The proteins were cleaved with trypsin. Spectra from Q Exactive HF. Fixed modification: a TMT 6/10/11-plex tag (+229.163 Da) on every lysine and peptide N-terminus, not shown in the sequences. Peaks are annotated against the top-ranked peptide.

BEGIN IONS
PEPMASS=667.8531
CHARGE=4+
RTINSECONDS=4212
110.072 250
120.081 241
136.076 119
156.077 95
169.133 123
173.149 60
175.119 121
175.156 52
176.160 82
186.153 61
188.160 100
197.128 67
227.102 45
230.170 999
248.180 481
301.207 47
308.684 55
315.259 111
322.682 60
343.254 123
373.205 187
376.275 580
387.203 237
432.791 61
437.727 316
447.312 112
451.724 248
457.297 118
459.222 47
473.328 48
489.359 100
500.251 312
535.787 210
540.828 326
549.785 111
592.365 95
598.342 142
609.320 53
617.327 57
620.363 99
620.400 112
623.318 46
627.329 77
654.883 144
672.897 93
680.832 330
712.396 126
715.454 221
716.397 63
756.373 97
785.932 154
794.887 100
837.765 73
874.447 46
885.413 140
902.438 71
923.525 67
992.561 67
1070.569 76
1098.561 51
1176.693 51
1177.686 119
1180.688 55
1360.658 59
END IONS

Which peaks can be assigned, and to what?
ion	m/z
y1	376.275
y3(2+)	432.791
y5(2+)	540.828
y6(2+)	598.342
y7(2+)	654.883
y8(2+)	712.396
y9(2+)	785.932
b3(2+)	322.682
b4(2+)	387.203
b5	902.438
b5(2+)	451.724
b6(2+)	500.251
b7	1098.561
b7(2+)	549.785
b8(2+)	623.318
b9	1360.658
b9(2+)	680.832
b11(2+)	794.887
b3-17	627.329
b4-17	756.373
b5-17	885.413
a5	874.447
a7	1070.569
int. PV-28	169.133
int. PV	197.128
int. EP	227.102
int. PVFD	459.222
imm(F)	120.081
whole tag	230.170

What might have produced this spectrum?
{"EREEEPVFDLDSEMKK": 0.99}